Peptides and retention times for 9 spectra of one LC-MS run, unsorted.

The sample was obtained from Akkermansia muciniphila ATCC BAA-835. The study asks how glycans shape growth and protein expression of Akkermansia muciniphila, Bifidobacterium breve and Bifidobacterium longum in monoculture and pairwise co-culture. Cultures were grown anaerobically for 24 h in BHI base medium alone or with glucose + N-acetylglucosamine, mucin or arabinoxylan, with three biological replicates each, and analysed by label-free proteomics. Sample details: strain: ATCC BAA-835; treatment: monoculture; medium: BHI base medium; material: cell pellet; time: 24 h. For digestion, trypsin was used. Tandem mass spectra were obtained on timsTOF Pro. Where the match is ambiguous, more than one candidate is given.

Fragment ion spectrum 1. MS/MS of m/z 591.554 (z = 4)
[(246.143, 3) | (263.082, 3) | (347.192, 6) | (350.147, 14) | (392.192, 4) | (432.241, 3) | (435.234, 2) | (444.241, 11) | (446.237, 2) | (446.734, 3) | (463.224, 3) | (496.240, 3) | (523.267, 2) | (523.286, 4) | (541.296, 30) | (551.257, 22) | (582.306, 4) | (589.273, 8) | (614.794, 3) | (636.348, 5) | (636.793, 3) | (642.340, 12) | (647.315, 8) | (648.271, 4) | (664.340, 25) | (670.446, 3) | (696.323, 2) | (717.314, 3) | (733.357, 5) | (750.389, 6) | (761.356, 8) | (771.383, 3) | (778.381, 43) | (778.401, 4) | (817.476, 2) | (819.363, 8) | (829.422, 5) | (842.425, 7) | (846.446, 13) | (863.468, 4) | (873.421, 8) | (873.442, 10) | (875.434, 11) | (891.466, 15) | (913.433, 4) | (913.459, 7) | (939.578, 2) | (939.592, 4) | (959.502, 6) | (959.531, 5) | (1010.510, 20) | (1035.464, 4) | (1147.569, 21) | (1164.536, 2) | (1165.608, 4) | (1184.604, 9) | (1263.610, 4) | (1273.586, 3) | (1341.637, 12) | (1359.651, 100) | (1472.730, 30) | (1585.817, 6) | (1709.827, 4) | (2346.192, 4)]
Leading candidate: GEHLNLNILPDHPAAETPPAEK
Reliability: high, 99%
Explained peaks: y(13) (1359.651), b(7) (778.381), y(14) (1472.730), y(5) (541.296), b(6) (664.340), b(5) (551.257), y(11) (1147.569), y(10) (1010.510), b(8) (891.466), int(PDH) (350.147), y(13)-H2O (1341.637), y(6) (642.340), y(4) (444.241), int(PDHPAA) (589.273), b(7)-NH3 (761.356), b(6)-NH3 (647.315), y(9) (913.459), y(8) (842.425), y(15) (1585.817), a(7) (750.389), y(3) (347.192), a(6) (636.348), a(8) (863.468), y(5)-H2O (523.286), y(7) (771.383), b(8)(2+) (446.237)
tR = 16.6 min

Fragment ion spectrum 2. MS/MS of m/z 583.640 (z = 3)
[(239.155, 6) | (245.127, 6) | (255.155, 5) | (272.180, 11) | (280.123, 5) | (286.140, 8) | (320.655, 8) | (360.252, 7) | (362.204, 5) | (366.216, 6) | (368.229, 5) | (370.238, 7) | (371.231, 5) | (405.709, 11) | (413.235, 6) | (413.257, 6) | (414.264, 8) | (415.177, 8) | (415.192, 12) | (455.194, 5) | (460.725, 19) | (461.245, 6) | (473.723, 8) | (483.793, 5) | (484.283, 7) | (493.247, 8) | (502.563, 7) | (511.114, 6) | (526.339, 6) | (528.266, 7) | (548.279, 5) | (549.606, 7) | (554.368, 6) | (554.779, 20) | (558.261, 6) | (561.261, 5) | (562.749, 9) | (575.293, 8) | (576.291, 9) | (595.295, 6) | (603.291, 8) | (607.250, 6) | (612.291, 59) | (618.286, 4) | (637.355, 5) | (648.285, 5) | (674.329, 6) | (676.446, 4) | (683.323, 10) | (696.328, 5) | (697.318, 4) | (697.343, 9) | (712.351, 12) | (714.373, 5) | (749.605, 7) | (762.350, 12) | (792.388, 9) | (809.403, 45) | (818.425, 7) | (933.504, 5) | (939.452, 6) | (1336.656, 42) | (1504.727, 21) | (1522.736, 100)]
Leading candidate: ILWLDGLEPHNANTR
Reliability: high, 99%
Explained peaks: y(13) (1522.736), y(11)(2+) (612.291), y(7) (809.403), y(12) (1336.656), y(13)-H2O (1504.727), y(10)(2+) (554.779), y(8)-H2O(2+) (460.725), y(6) (712.351), y(7)-NH3 (792.388), int(LDG) (286.140), y(5) (575.293), y(11)-H2O(2+) (603.291), y(14)(2+) (818.425), b(4) (526.339), y(5)-NH3 (558.261), y(4) (461.245), b(3) (413.257)
tR = 20.8 min

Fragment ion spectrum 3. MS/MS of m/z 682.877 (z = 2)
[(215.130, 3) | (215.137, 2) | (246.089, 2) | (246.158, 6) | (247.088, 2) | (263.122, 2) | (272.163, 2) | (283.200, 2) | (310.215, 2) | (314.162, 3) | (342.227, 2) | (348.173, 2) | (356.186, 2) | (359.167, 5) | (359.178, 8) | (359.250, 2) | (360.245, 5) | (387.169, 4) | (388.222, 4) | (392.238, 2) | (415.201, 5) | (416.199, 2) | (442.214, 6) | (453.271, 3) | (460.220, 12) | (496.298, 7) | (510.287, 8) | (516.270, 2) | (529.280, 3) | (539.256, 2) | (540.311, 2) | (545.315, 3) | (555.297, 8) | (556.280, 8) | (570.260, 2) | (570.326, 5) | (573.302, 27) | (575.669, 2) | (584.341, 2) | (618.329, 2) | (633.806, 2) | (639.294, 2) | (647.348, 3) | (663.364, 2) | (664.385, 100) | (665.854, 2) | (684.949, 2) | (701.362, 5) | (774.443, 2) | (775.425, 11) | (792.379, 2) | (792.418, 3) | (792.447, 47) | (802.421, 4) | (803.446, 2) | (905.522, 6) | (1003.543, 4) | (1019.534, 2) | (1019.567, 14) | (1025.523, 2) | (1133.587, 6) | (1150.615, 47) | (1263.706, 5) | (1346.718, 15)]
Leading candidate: TIMNIQPAHLAR
Reliability: high, 99%
Explained peaks: y(6) (664.385), y(7) (792.447), y(10) (1150.615), b(5) (573.302), y(9) (1019.567), b(4) (460.220), y(7)-NH3 (775.425), y(9)(2+) (510.287), b(5)-NH3 (556.280), b(5)-H2O (555.297), y(4) (496.298), b(4)-H2O (442.214), y(10)-NH3 (1133.587), y(2) (246.158), y(8) (905.522), y(11) (1263.706), b(6) (701.362), y(7)-NH3(2+) (388.222), y(8)(2+) (453.271), int(MN) (246.089), b(2) (215.137)
tR = 15.0 min

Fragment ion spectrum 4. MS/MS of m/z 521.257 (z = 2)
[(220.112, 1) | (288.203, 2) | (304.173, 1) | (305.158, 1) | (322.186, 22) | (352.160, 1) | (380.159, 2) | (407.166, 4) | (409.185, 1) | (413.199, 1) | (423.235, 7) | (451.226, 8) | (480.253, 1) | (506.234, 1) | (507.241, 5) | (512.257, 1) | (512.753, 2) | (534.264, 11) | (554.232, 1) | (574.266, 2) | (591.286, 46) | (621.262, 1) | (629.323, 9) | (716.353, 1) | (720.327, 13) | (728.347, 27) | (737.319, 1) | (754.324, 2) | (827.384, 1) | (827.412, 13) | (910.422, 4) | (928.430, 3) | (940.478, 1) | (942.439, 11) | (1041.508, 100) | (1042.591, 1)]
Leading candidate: VDVHGPDFR
Reliability: high, 99%
Explained peaks: p (1041.508), y(5) (591.286), y(6) (728.347), y(2) (322.186), b(7) (720.327), y(7) (827.412), y(4) (534.264), y(8) (942.439), b(4) (451.226), a(4) (423.235), int(HGPD) (407.166), int(DVH) (352.160), y(2)-H2O (304.173), y(2)-NH3 (305.158), p-H2O(2+) (512.257)
tR = 11.3 min

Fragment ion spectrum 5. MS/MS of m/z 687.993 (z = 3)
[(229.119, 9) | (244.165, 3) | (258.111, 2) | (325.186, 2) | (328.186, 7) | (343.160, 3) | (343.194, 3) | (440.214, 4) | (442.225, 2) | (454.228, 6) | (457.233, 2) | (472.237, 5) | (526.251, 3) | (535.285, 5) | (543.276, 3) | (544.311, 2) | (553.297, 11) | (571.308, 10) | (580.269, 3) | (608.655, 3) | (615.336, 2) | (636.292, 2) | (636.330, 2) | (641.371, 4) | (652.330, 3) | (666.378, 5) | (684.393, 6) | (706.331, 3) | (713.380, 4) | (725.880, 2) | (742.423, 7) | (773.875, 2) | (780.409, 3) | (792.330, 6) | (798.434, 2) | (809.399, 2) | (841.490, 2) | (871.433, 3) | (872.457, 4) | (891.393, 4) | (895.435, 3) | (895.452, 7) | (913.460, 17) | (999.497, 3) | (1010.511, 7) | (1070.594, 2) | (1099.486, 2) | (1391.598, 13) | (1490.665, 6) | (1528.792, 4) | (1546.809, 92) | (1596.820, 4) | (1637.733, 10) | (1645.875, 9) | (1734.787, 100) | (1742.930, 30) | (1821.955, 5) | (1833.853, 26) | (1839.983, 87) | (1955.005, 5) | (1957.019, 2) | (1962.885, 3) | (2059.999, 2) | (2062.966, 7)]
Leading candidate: VEVPFVYEAHVGMGGEEGR
Reliability: high, 99%
Explained peaks: y(16) (1734.787), y(17) (1833.853), y(13) (1391.598), y(15) (1637.733), b(2) (229.119), b(3) (328.186), y(8) (792.330), y(14) (1490.665), y(9) (891.393), y(18) (1962.885), y(11) (1099.486)
Probable second peptide in the scan: EAGLTVLNDPPVPGAHNTQVTFLHPK, charge 4, m/z 688.86; its peaks: y(2) (244.165), b(5) (472.237), b(6) (571.308), y(5) (641.371), b(7) (684.393), y(6) (742.423), b(8) (798.434), y(7) (841.490), b(9) (913.460), b(10) (1010.511), y(9) (1070.594), y(14) (1546.809), y(15) (1645.875), y(16) (1742.930), y(17) (1839.983), y(18) (1955.005)
tR = 19.0 min

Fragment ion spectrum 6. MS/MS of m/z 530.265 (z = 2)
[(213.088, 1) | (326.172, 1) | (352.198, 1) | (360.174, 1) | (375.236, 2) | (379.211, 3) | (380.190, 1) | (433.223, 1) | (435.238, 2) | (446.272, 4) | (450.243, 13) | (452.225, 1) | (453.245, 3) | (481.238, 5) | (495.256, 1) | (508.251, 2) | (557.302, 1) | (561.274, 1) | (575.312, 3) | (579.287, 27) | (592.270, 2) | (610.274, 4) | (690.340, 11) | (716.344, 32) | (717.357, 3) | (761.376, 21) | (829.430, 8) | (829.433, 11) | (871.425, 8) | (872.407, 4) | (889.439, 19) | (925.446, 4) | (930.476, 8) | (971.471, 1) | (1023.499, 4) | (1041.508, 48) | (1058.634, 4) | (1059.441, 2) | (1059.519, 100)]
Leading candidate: ETLHEAGFR
Reliability: high, 99%
Explained peaks: p (1059.519), y(6) (716.344), y(5) (579.287), y(4) (450.243), y(7) (829.430), y(8) (930.476), b(4) (481.238), b(5) (610.274), y(3) (379.211), a(4) (453.245), b(5)-H2O (592.270), int(LHE) (380.190), y(5)-H2O (561.274), y(4)-NH3 (433.223), b(2)-H2O (213.088), int(TLH) (352.198), b(3)-H2O (326.172)
tR = 9.6 min

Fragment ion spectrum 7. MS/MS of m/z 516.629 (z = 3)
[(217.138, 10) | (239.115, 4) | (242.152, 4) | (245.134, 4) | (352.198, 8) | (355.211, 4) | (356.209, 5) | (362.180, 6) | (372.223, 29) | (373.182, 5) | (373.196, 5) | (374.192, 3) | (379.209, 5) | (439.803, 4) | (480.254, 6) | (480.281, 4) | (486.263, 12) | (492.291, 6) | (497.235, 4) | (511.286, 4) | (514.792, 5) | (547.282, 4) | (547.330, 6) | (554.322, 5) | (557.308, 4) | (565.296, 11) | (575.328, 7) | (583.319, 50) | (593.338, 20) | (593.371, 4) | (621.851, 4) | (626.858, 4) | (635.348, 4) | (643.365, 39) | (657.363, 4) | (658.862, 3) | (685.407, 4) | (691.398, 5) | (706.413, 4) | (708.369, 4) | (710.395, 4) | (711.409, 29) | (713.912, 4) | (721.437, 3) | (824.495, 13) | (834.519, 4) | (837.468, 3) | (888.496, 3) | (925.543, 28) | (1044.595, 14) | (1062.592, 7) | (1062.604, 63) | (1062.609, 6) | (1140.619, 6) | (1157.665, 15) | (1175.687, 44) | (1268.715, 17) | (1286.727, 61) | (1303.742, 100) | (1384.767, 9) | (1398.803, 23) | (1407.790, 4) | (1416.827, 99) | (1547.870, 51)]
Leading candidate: MLQLHTIKPNPGAK
Reliability: high, 99%
Explained peaks: y(12) (1303.742), y(13) (1416.827), y(10) (1062.604), y(12)-NH3 (1286.727), p (1547.870), y(6) (583.319), y(11) (1175.687), y(12)-H2O(2+) (643.365), y(4) (372.223), y(7) (711.409), y(9) (925.543), y(13)-H2O (1398.803), y(11)-H2O (1157.665), b(9)-H2O (1044.595), y(8) (824.495), y(5) (486.263), a(2) (217.138), int(LHT) (352.198), int(QLHT) (480.254), int(LQLH) (492.291), b(9) (1062.609), int(QLH) (379.209), y(7)(2+) (356.209), int(HT) (239.115), b(2) (245.134), b(7) (837.468)
tR = 12.3 min

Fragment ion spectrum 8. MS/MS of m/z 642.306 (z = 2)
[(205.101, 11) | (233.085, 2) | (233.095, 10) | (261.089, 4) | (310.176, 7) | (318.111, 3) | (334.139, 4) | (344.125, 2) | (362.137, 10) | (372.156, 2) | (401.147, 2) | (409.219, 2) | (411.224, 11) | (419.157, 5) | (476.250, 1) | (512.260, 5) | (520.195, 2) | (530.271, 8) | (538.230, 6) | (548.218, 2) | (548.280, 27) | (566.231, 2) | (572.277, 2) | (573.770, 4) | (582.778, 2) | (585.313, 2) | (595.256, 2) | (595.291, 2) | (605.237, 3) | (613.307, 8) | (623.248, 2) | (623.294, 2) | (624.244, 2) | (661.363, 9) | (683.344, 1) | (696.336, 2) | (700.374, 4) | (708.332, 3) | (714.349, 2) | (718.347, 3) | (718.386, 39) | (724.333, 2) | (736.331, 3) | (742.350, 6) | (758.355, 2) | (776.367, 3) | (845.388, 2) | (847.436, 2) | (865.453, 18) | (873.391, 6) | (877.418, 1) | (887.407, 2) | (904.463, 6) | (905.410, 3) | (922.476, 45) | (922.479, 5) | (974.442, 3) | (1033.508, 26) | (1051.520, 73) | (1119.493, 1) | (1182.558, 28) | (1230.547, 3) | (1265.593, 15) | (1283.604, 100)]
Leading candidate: TMEGFGIHTYK
Reliability: high, 99%
Explained peaks: p (1283.604), y(9) (1051.520), y(6) (718.386), y(10) (1182.558), y(4) (548.280), y(9)-H2O (1033.508), y(7) (865.453), y(3) (411.224), a(2) (205.101), b(3) (362.137), b(2) (233.095), y(5) (661.363), y(4)-H2O (530.271), y(2) (310.176), a(5) (538.230), y(8)-H2O (904.463), b(8) (873.391), b(4) (419.157), y(8) (922.479), a(3) (334.139), y(6)-H2O (700.374), int(ME) (261.089), b(9) (974.442), b(6)-H2O (605.237), a(7) (708.332), b(7) (736.331), int(MEG) (318.111), b(6) (623.248), y(7)-H2O (847.436), a(6) (595.256), int(GIHT) (409.219), b(5)-H2O (548.218), y(10)-H2O(2+) (582.778), b(3)-H2O (344.125), b(5) (566.231), b(4)-H2O (401.147), b(10)-H2O (1119.493)
tR = 13.8 min

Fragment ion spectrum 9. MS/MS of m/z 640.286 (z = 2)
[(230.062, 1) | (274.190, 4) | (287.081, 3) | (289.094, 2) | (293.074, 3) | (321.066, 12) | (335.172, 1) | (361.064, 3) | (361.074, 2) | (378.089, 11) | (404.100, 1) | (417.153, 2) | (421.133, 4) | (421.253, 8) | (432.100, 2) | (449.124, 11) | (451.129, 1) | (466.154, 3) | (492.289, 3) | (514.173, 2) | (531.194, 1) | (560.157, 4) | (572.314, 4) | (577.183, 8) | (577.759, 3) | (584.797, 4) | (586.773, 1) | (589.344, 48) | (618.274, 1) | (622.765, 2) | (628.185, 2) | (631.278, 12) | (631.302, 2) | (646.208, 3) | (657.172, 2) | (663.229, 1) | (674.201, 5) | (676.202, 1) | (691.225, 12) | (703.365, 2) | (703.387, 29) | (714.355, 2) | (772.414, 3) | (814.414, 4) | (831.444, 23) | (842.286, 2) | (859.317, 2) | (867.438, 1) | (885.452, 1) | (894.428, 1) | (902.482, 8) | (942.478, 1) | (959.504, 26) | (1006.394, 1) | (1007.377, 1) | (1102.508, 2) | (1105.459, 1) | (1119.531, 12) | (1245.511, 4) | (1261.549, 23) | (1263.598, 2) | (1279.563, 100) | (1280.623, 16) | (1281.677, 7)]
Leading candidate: C(cam)C(cam)GAQNPAFVR
Reliability: high, 99%
Explained peaks: p (1279.563), y(5) (589.344), y(6) (703.387), y(9) (959.504), y(7) (831.444), y(10) (1119.531), p-H2O(2+) (631.278), b(2) (321.066), b(6) (691.225), b(3) (378.089), b(4) (449.124), b(5) (577.183), y(8) (902.482), y(3) (421.253), b(6)-NH3 (674.201), b(5)-NH3 (560.157), y(2) (274.190), a(4) (421.133), y(5)-NH3 (572.314), y(7)-NH3 (814.414), y(4) (492.289), a(2) (293.074), int(C(cam)GAQ) (417.153), y(10)-NH3 (1102.508), b(8) (859.317), b(8)-NH3 (842.286), int(C(cam)GA) (289.094), a(6) (663.229), y(8)-NH3 (885.452), y(9)-NH3 (942.478), b(10) (1105.459)
tR = 11.2 min